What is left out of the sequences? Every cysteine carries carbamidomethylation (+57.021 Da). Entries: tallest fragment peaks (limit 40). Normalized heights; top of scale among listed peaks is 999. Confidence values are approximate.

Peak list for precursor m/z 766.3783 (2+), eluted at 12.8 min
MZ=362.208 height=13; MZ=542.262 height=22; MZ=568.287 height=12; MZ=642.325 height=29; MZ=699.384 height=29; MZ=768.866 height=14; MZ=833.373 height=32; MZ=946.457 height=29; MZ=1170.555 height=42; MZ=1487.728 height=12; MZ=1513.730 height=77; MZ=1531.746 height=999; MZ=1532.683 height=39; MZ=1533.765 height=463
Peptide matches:
* TFLSHINETQADR: 0.90
Formula: C65H102N20O23
Theoretical neutral mass: 1530.7427 Da
Precursor error: -0.4 ppm
Share of listed intensity explained: 67%
Cleavages seen: 5 of 12
Source protein: Nicotinate-nucleotide adenylyltransferase (Amuc_2124, B2UPQ5)
Measured neutral mass: 1530.742 Da
Peak annotations: [(833.373, "y7"), (946.457, "y8 +I"), (542.262, "y9^2 +H"), (1170.555, "y10 +S"), (642.325, "y11^2 +L"), (362.208, "b3 +TFL"), (699.384, "b6 +SHI"), (568.287, "b5-H2O"), (1531.746, "precursor")]

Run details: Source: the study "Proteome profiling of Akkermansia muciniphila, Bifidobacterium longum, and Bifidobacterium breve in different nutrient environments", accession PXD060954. organism=Akkermansia muciniphila ATCC BAA-835. Sample conditions: strain: ATCC BAA-835; treatment: monoculture; medium: BHI base medium; material: cell pellet; time: 24 h. The digest was prepared with trypsin. The instrument used was timsTOF Pro.